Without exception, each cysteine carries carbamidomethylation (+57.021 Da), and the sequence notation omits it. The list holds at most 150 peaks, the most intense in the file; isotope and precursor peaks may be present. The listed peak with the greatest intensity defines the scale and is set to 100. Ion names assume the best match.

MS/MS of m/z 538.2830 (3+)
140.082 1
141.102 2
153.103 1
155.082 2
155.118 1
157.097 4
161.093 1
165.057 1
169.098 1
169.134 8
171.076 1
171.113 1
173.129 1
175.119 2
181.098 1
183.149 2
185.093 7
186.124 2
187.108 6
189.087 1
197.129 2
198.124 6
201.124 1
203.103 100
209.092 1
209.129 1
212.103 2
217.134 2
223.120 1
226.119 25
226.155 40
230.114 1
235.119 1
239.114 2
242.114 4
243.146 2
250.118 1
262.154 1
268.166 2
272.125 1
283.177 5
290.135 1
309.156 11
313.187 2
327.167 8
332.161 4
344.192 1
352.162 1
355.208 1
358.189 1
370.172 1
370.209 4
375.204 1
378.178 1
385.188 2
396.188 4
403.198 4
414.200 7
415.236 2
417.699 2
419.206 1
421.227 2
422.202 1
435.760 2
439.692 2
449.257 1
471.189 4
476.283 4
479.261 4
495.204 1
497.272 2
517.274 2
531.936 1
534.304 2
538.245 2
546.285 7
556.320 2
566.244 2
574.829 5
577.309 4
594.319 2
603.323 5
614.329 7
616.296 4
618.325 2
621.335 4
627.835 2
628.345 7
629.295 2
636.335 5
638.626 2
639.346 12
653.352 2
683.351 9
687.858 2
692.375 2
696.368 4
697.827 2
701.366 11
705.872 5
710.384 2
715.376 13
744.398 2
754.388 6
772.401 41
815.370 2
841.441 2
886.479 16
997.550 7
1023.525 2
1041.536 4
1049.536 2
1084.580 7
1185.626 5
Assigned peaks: 203.10 is y2+ | 290.14 is y3+ | 616.30 is y6+ | 744.40 is y7+ | 841.44 is y8+ | 421.23 is y8++ | 242.11 is b3+ | 370.21 is b4+ | 614.33 is b6+ | 701.37 is b7+ | 772.40 is b8+ | 997.55 is b10+ | 705.87 is b14++ | 185.09 is y2-H2O+ | 272.13 is y3-H2O+ | 449.26 is b5-H2O+ | 683.35 is b7-H2O+ | 603.32 is b12-NH3++ | 653.35 is b13-H2O++ | 141.10 is internal AP-CO | 155.08 is internal GP | 161.09 is internal TS-CO | 169.10 is internal AP | 171.08 is internal TS-H2O | 189.09 is internal TS | 198.12 is internal PQ-CO | 212.10 is internal QT-H2O | 226.12 is internal PQ | 226.16 is internal PK | 230.11 is internal QT | 283.18 is internal GPK | 309.16 is internal PQT-H2O | 327.17 is internal PQT | 332.16 is internal PFS | 403.20 is internal PFSA | 414.20 is internal PQTS | 628.35 is internal PKPFSA | 639.35 is internal PKPQTS
Top hit: SGPKPFSAPKPQTSPS, probability 0.99
Modified residues: none
Elemental formula: C72H113N19O23
Share of listed intensity explained: 64%
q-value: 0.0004
Organism: Mus musculus
Order not shown by the fragments: S1-P3, P5-F6, P11-T13, P15-S16

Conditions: Note that the peptides were measured with no protease digestion. The instrument was Q Exactive.